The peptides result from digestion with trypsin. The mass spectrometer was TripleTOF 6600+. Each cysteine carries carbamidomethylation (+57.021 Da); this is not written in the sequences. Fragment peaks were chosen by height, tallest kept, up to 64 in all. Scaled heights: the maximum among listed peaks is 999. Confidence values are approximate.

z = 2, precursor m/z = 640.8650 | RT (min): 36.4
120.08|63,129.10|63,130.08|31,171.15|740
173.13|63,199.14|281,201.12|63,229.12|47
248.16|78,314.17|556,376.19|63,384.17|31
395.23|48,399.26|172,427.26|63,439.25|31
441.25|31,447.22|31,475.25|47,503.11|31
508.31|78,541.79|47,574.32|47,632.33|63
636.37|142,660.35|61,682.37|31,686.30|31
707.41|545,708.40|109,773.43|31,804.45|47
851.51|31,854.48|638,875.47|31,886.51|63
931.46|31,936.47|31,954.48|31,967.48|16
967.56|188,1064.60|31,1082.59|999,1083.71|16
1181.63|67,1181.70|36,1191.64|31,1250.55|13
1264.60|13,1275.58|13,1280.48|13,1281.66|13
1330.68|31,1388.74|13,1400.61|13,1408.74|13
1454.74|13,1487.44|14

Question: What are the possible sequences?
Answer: VVDIFAQIFTK (0.99)

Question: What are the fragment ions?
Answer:
y_2: 248.16
y_3: 395.23
y_4: 508.31
y_5: 636.37
y_6: 707.41
y_7: 854.48
y_8: 967.56
y_9: 1082.59
y_9(2+): 541.79
b_2: 199.14
b_3: 314.17
b_4: 427.26
b_5: 574.32
b_7: 773.43
b_8: 886.51
y_9-H2O: 1064.60
a_2: 171.15
a_4: 399.26
internal-DI: 229.12
internal-DIF: 376.19
internal-DIFA: 447.22
immonium F: 120.08

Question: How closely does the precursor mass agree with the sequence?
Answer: theoretical_mz=640.8661; error=-1.7 ppm.

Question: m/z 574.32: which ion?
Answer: The peak at m/z 574.32 is the ion b_5, which here means the first 5 residues (VVDIF), charge 1+.